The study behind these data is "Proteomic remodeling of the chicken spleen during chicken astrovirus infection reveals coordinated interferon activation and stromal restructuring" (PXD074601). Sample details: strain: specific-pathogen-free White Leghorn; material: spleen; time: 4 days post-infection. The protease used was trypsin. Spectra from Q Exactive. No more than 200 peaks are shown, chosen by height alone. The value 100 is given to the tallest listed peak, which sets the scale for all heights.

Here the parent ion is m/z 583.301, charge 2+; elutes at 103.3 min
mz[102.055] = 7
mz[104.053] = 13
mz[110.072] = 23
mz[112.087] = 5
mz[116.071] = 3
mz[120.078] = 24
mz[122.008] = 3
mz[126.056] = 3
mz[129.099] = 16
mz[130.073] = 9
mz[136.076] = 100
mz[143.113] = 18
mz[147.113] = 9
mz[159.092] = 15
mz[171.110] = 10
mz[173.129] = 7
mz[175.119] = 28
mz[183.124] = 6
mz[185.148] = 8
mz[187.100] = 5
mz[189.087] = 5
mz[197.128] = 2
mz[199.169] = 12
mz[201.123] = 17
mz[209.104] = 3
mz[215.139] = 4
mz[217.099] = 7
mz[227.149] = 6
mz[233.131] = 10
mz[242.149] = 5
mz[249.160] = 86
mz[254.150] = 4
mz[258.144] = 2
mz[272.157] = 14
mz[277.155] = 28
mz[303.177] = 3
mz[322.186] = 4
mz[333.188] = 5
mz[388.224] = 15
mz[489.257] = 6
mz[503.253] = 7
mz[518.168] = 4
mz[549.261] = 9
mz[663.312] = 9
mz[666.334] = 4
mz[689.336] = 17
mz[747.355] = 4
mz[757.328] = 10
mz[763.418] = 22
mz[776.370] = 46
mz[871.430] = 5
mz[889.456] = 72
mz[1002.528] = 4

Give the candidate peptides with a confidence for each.
YILSWDVNR [99%]

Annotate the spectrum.
imm(R-17) (112.087), imm(Y) (136.076), imm(W) (159.092), internal LS-28 (173.129), y1 (175.119), internal LS (201.123), a2 (249.160), b2 (277.155), y3 (388.224), y4 (503.253), y5 (689.336), y6 (776.370), y7-18 (871.430), y7 (889.456), y8 (1002.528)